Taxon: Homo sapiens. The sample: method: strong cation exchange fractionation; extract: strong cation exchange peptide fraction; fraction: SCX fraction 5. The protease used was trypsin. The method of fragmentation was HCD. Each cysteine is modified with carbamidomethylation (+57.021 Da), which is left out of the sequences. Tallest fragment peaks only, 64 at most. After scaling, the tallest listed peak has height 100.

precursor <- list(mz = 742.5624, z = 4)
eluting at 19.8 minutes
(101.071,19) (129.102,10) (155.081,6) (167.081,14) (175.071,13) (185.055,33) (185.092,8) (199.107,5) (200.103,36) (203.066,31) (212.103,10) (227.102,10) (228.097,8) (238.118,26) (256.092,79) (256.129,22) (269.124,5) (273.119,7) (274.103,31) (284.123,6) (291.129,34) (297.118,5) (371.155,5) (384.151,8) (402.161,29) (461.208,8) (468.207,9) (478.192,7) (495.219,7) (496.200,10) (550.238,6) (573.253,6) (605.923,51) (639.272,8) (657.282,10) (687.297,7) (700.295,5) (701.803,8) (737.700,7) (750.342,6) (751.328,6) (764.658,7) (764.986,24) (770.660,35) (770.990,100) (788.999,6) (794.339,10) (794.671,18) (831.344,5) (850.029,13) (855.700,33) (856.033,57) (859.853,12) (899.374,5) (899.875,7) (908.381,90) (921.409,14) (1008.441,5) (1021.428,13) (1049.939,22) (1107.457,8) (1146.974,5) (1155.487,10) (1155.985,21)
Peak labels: [(550.238, "y4"), (687.297, "y5"), (921.409, "y7"), (461.208, "y7 2+"), (1008.441, "y8"), (573.253, "y9 2+"), (701.803, "y11 2+"), (468.207, "y11 3+"), (831.344, "y14 2+"), (859.853, "y15 2+"), (908.381, "y16 2+"), (605.923, "y16 3+"), (1021.428, "y18 2+"), (1049.939, "y19 2+"), (700.295, "y19 3+"), (1107.457, "y20 2+"), (1155.985, "y21 2+"), (770.990, "y21 3+"), (794.671, "y22 3+"), (856.033, "y24 3+"), (203.066, "b2"), (274.103, "b3"), (402.161, "b4"), (657.282, "b7"), (899.374, "y16-H2O 2+"), (899.875, "y16-NH3 2+"), (1146.974, "y21-H2O 2+"), (185.055, "b2-H2O"), (256.092, "b3-H2O"), (384.151, "b4-H2O"), (639.272, "b7-H2O"), (175.071, "a2"), (155.081, "GP internal"), (167.081, "PS-H2O internal"), (185.092, "PS internal"), (199.107, "PE-CO internal"), (200.103, "AQ internal"), (212.103, "PGG internal"), (227.102, "PE internal"), (238.118, "PSA-H2O internal"), (256.129, "PSA internal"), (284.123, "APN[Deamidated] internal"), (371.155, "SAPN[Deamidated] internal"), (496.200, "PN[Deamidated]GPE internal"), (101.071, "imm. Q")]
Matches:
#1 DSAQPSAPN[Deamidated]GPEPGGSDQEHSPHHQCSR	secure, 99%
Formula: C118H175N41O48S; Theoretical neutral mass: 2966.2234 Da; Error: -1.0 ppm; Bonds covered: 17 of 27; Source protein: Leucine-rich repeats and immunoglobulin-like domains protein 1 (LRIG1, Q96JA1); Location: 955-982; Stretches of unproven order: D1-S2, P5-S6, P11-E12, G15-D17, Q18-E19, P22-H23, Q25-R28